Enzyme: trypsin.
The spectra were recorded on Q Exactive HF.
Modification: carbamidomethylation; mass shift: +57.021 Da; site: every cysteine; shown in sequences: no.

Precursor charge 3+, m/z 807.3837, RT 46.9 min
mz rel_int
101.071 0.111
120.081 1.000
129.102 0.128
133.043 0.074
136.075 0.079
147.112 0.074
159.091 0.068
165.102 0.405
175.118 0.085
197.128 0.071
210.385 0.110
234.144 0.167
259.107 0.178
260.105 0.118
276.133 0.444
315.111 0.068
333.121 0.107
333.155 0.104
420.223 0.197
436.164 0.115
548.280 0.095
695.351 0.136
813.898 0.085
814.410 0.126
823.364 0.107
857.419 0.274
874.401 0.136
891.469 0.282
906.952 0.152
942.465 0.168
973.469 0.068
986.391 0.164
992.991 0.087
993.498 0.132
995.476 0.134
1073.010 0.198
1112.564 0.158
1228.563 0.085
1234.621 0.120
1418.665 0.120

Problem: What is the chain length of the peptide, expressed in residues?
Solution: It has 21 residues.

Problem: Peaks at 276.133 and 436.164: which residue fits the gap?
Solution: Measured gap 160.031 versus residue mass 160.031: a match to cysteine (C) with carbamidomethylation.

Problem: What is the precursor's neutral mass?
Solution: Applying (m/z − 1.00728) × 3 yields 2419.129 Da.

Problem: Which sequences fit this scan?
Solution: FQCTAVSGPTHSQQPVFQWSK (prob. 0.99)

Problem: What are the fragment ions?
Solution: 101.071 is Q immonium; 120.081 is F immonium; 129.102 is y1-H2O; 133.043 is C(cam) immonium; 147.112 is y1; 159.091 is W immonium; 197.128 is int(PV); 234.144 is y2; 259.107 is b2-NH3; 276.133 is b2; 315.111 is int(CTA-H2O); 333.121 is int(CTA); 420.223 is y3; 436.164 is b3; 548.280 is y4; 695.351 is y5; 813.898 is y14++; 857.419 is y15++; 891.469 is y7; 906.952 is y16++; 942.465 is y17++; 992.991 is y18++; 993.498 is y18++ isotope; 1073.010 is y19++; 1234.621 is y10

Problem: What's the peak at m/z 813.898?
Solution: The m/z 813.898 peak is y14++, meaning the last 14 residues (GPTHSQQPVFQWSK), charge 2+.